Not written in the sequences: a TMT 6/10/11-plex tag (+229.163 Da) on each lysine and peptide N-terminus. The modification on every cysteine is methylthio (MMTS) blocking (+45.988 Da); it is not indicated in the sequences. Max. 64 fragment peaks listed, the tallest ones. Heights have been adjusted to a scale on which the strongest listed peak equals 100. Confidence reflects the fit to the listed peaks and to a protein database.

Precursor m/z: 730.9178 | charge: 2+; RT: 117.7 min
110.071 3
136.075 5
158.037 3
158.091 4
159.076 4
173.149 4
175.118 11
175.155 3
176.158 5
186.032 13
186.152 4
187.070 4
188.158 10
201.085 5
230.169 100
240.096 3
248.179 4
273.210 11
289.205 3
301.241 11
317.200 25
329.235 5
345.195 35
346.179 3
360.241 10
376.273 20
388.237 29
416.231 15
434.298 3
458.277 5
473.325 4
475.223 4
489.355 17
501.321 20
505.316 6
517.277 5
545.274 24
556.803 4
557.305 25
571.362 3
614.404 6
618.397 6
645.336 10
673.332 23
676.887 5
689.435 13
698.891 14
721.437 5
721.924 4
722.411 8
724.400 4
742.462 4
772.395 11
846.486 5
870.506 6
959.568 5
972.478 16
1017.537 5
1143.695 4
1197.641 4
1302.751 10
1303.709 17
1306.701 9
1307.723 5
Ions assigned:
376.273,y1
489.355,y2
618.397,y3
689.435,y4
345.195,b1
416.231,b2
545.274,b3
673.332,b4
772.395,b5
972.478,b7
317.200,a1
388.237,a2
517.277,a3
645.336,a4
230.169,tag ion
First choice: DAEQVAELK (prob. 99%)
Modified residues: only the fixed ones
Elemental formula: C58[13C]8H111N13[15N]2O21
Calculated mass: 1459.8288 Da
Precursor error: -5.3 ppm
Bond coverage: 8 of 8
Taxon: Rattus norvegicus
Precursor neutral mass: 1459.821 Da
Another precursor seems to contribute: SAIIQNVEK (2+, m/z 730.44): b3 501.321, y2 505.316, b4 614.404, b5 742.462, y5 846.486, y6 959.568

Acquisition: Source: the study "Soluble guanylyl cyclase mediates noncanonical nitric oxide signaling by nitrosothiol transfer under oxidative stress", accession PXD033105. The study covers Mus musculus and Rattus norvegicus. The study asks how soluble guanylyl cyclase (GC1) alpha subunit transfers nitrosothiols to other proteins (transnitrosation) under oxidative stress, including to oxidized thioredoxin 1 and RhoA. Cysteine S-nitrosation targets were identified by TMT-labelled quantitative proteomics with biotin-switch enrichment of modified peptides. The protease here was trypsin. Data were collected on Q Exactive HF.